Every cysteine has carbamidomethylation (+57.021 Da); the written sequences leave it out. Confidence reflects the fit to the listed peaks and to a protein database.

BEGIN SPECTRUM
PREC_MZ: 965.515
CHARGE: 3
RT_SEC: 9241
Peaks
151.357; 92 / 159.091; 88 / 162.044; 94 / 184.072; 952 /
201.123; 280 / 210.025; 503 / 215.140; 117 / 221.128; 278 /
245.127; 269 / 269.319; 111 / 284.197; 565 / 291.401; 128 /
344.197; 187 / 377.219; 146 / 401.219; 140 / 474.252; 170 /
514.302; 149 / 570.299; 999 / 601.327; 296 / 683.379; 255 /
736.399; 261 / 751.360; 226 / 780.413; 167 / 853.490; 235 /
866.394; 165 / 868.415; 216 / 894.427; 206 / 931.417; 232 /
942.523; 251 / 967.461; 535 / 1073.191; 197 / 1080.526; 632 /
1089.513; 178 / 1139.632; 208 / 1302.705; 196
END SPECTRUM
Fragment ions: 377.22 (y3 +MVK), 751.36 (y7), 866.39 (y8 +D), 1080.53 (y10 +LT), 570.30 (b5), 683.38 (b6 +L), 1139.63 (b10), 1302.71 (b11 +Y), 245.13 (y4-NH3++), 201.12 (a2)
Putative peptide: DINNLLQKSLYISVNVLTDTGSEMVK
P(correct): 0.90
Modifications: none; Formula: C126H212N32O43S; Share of listed intensity explained: 35%; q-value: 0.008; Source protein: Complement C3 isoform X1 (LOC106564830, A0A1S3L7F1); Position in protein: 312-337; Protein's organism: Salmo salar; Observed mass: 2893.523 Da; Order taken from the database: D1-L5, Q7-L10, I12-V16, L17-T18, T20-E23, M24-K26

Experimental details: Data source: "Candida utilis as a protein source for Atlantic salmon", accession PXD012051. Sampled organism(s): Salmo salar. Plasma diluted to 40 µg protein, in-solution trypsin digestion, ZipTip C18 cleanup; nanoLC on 50 cm Acclaim PepMap C18 coupled to Q Exactive, DDA top-10 HCD, label-free MS1 quantification with MaxQuant. The sample: material: blood plasma. Cleaved with trypsin. For these measurements the instrument was Q Exactive.